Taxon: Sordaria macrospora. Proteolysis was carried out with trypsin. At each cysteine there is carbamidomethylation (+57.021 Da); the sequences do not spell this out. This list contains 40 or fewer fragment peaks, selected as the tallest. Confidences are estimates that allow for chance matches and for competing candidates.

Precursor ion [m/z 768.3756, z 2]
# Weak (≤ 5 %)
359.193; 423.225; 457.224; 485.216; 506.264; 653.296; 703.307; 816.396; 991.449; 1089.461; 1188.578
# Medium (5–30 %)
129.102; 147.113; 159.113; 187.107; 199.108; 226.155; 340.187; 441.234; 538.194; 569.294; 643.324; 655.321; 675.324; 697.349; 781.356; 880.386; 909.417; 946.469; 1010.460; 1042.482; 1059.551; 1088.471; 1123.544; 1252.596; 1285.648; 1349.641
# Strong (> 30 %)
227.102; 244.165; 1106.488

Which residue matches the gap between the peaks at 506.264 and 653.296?
Gap of 147.032 observed, consistent with residue mass 147.035 for methionine (M) with oxidation.

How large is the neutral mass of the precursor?
Multiplying (m/z − 1.00728) by 2 gives a neutral mass of 1534.737 Da.

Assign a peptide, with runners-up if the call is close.
1. SVPELTQQM(ox)FDPK: 99%

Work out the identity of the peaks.
y1-H2O = 129.102 | y1 = 147.113 | a2 = 159.113 | b2 = 187.107 | internal PE-CO = 199.108 | y2-H2O = 226.155 | internal PE = 227.102 | y2 = 244.165 | internal PEL = 340.187 | y3 = 359.193 | internal PELT = 441.234 | y4 = 506.264 | internal QM(ox)FD = 538.194 | internal PELTQ = 569.294 | y11-CH4SO(2+) = 643.324 | y5 = 653.296 | y11(2+) = 675.324 | internal PELTQQ = 697.349 | y6 = 781.356 | y7 = 909.417 | y8-CH4SO = 946.469 | y8 = 1010.460 | y9-CH4SO = 1059.551 | y9 = 1123.544 | y10 = 1252.596 | y11-CH4SO = 1285.648 | y11 = 1349.641

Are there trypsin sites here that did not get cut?
No missed cleavages.

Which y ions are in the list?
y1, y2, y3, y4, y5, y6, y7, y8, y9, y10 and y11.

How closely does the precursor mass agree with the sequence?
The calculated m/z equals 768.3741; accordingly, the error equals +1.9 ppm.